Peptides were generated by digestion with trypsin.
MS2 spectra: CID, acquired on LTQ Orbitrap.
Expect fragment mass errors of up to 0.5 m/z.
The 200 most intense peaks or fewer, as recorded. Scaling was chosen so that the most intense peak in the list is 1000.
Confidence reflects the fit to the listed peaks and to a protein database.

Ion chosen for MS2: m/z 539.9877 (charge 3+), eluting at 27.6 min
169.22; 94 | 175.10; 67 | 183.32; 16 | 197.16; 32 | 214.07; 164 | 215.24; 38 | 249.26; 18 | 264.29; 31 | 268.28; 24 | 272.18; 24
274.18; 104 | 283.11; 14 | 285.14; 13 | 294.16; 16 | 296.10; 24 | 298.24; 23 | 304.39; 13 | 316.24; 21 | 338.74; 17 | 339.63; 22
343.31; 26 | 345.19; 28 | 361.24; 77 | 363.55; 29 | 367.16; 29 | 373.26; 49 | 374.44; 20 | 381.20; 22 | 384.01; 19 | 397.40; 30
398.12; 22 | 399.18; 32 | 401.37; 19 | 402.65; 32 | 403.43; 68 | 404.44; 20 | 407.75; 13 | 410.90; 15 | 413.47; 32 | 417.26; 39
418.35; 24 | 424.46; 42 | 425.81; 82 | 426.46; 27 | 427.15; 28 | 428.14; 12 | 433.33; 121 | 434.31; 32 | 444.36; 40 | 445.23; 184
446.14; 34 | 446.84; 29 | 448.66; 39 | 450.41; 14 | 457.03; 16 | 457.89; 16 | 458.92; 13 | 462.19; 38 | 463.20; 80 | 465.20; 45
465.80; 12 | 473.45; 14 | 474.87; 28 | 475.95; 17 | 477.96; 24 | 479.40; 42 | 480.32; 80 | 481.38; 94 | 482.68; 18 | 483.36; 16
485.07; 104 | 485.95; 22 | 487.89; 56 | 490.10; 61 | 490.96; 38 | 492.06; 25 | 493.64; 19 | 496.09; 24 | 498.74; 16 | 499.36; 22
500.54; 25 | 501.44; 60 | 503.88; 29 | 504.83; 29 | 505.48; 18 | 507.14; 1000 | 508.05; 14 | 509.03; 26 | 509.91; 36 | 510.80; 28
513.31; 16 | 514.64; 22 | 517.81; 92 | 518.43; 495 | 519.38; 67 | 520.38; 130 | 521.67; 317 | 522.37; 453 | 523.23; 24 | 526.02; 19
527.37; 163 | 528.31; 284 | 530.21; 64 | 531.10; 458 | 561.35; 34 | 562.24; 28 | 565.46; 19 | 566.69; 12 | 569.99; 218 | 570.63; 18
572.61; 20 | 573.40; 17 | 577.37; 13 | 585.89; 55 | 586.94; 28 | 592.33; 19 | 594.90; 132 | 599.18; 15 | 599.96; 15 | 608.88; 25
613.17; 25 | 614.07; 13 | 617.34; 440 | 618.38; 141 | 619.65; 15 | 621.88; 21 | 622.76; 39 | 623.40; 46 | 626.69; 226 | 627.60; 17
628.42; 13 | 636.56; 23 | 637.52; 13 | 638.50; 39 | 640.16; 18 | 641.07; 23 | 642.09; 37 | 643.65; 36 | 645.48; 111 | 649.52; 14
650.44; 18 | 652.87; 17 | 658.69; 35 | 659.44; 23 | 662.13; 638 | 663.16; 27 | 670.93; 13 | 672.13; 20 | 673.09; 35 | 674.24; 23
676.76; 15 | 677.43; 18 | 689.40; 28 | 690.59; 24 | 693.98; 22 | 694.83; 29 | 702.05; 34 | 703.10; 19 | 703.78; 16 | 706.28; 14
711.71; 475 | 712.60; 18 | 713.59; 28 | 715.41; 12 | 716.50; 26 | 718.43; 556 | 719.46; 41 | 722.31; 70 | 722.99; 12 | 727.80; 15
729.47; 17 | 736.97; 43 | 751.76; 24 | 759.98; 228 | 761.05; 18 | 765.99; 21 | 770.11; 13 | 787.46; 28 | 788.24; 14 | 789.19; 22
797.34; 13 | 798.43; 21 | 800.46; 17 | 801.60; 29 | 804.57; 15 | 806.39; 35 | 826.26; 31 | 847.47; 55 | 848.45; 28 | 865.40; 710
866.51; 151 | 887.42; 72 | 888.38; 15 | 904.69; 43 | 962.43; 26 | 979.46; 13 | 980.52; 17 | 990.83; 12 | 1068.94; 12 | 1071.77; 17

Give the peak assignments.
- y1 +R, 175.10
- y4 +IKD, 531.10
- y6 +AS, 689.40
- y9²⁺ +AAH, 485.07
- y10²⁺ +A, 520.38
- y11²⁺ +V, 569.99
- y12²⁺ +I, 626.69
- y13²⁺ +A, 662.13
- y14²⁺ +V, 711.71
- y15²⁺ +P, 759.98
- y15³⁺, 507.14
- b2 +VP, 197.16
- b3 +V, 296.10
- b4 +A, 367.16
- b5 +I, 480.32
- a2, 169.22

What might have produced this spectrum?
VPVAIVAAAHASIKDR (99%)

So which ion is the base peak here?
The peak at m/z 507.14 is y15³⁺: the last 15 residues (PVAIVAAAHASIKDR), charge 3+.

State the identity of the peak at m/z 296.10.
It is b3 at m/z 296.10: the first 3 residues (VPV), charge 1+.